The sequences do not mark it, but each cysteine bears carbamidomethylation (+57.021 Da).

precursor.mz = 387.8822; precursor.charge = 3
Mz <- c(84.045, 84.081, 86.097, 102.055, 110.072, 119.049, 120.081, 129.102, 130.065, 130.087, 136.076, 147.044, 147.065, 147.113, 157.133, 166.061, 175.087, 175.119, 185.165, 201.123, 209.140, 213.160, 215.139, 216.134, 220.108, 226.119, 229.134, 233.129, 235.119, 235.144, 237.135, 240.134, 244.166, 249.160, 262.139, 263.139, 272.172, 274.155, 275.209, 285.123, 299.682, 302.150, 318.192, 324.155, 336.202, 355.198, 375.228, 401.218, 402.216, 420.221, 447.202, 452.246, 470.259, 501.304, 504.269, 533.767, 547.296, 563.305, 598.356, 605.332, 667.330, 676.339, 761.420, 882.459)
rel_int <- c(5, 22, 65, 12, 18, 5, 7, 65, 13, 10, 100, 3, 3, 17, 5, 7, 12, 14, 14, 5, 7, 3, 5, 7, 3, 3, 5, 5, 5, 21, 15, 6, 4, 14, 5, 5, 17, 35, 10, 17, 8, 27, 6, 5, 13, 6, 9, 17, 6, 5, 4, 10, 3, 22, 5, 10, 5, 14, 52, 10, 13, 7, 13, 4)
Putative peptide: VW(+15.99)VYPPEKK
Match confidence: more likely than not
Fragment annotation: 84.045 = imm(E-H2O); 84.081 = imm(K-NH3); 102.055 = imm(E); 129.102 = y1-H2O; 130.087 = y1-NH3; 136.076 = imm(Y); 147.113 = y1; 274.155 = a2; 275.209 = y2; 299.682 = y5++; 302.150 = b2; 324.155 = int(PPE); 355.198 = int(PEK); 401.218 = b3; 501.304 = y4; 598.356 = y5; 761.420 = y6

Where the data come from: The biological material was derived from Homo sapiens. Proteolytic enzyme: trypsin. Run on Q Exactive HF.